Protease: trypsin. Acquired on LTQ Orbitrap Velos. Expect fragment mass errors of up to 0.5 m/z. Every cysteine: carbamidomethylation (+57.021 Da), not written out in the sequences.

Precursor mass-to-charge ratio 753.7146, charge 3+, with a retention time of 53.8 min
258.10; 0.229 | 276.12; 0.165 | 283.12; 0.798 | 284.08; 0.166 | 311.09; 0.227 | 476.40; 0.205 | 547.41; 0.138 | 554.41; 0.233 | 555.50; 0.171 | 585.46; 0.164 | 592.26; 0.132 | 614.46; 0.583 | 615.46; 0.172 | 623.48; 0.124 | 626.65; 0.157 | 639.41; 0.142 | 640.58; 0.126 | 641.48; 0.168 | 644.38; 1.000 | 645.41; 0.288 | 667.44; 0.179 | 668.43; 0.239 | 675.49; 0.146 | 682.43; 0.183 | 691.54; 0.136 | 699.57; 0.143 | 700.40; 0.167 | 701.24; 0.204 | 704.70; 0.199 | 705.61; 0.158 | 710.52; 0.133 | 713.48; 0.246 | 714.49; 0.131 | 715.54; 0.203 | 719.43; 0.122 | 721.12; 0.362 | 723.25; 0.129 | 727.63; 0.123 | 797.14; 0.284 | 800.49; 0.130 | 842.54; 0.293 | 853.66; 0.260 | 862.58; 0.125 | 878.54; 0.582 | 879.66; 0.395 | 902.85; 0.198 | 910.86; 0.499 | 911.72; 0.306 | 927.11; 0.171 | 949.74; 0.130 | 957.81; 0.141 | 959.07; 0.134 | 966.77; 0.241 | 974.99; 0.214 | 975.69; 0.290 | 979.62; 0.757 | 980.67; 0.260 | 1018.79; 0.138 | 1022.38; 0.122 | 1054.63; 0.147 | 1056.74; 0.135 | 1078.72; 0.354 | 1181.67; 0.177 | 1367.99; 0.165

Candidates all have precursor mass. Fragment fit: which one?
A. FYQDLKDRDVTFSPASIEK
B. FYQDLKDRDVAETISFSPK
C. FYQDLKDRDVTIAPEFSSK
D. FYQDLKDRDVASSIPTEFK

Candidate A.

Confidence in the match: 0.99
Fragment annotation: {"y2": 276.12, "a2": 283.12, "b2": 311.09, "y4": 476.40, "y5": 547.41, "b4": 554.41, "a5": 639.41, "y6": 644.38, "y6 13C": 645.41, "b5": 667.44, "y12^2": 675.49, "b11^2": 691.54, "y7-H2O": 713.48, "y7-H2O 13C": 714.49, "y14^2": 797.14, "y15^2": 853.66, "y8": 878.54, "y8 13C": 879.66, "y16^2": 910.86, "b16-H2O^2": 927.11, "y17^2": 974.99, "y9": 979.62, "y9 13C": 980.67, "y18^2": 1056.74, "y10": 1078.72, "b9": 1181.67}